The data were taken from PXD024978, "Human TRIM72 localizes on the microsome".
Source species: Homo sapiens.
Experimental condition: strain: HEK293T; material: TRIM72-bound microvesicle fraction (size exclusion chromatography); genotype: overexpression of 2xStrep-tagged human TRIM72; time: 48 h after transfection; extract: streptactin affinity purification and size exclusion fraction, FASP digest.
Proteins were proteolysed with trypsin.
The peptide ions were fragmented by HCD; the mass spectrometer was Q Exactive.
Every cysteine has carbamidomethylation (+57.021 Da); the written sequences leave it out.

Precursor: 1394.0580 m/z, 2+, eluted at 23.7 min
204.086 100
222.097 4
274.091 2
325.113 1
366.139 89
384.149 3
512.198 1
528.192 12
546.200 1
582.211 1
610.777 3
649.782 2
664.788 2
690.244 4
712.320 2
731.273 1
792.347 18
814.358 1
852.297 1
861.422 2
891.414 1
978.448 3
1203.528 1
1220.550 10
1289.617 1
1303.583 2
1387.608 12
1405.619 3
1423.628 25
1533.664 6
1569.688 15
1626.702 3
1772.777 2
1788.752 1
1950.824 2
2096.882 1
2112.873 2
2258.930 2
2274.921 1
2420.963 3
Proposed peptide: N(HexNAc3Hex5Fuc1)QSVPLSCCR isolated at M+1
How sure: 0.90
Competing matches: n/a
Modified residues: an N-glycan of composition HexNAc3Hex5Fuc1 on N1 | Share of listed intensity explained: 83% | Bond coverage: 4 of 9 | Species: Homo sapiens | Neutral mass: 2786.101 Da (M+1 peak)
Explained peaks:
204.086,HexNAc oxonium
366.139,HexHexNAc oxonium
512.198,HexHexNAcFuc oxonium
528.192,Hex2HexNAc oxonium
582.211,y4
610.777,Y0++
712.320,Y1++
792.347,y6
891.414,y7
978.448,y8
1220.550,Y0
1423.628,Y1
1569.688,Y1+Fuc
1626.702,Y2
1772.777,Y2+Fuc
1788.752,Y3
1950.824,Y4
2112.873,Y5